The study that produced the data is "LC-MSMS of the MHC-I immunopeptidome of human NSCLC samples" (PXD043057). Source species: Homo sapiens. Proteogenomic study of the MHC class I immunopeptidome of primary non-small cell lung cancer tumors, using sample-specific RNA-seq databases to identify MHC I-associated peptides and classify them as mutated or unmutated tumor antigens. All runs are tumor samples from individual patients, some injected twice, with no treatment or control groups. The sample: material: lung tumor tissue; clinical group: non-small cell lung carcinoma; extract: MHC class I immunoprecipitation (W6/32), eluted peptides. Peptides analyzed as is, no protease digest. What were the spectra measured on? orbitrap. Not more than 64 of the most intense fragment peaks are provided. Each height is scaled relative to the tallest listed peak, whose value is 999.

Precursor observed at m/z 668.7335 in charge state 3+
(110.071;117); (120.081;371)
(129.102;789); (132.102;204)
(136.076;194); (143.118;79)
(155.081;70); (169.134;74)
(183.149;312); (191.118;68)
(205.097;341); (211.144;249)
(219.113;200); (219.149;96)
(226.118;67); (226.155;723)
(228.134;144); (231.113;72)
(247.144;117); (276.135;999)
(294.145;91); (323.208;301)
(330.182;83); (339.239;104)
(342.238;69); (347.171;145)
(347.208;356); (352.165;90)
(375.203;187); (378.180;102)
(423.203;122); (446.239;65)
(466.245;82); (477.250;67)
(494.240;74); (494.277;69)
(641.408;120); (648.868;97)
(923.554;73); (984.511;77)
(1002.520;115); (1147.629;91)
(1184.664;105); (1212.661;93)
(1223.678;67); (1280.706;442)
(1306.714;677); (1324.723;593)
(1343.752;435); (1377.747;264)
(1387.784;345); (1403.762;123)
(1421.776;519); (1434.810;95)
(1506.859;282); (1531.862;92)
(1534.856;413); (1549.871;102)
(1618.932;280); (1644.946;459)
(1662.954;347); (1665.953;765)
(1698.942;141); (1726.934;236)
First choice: LPKPPKPVSKMRMATPLL
Assignment confidence: 90%
Modifications: none
Explained intensity: 23%
Cleavages seen: 6 of 17
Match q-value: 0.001
Protein: HLA class II histocompatibility antigen gamma chain (CD74, P04233)
Protein positions: 97-114
Residues the ladder does not order: L1-P2, P4-K6, P7-V8, S9-T15, P16-L17
Fragment annotation: 132.102 y1, 183.149 a2, 211.144 b2, 323.208 internal PKP, 339.239 b3, 342.238 y3, 446.239 internal VSKM, 1147.629 y10, 1343.752 y12, 1644.946 b15-H2O, 1662.954 b15, 1665.953 y15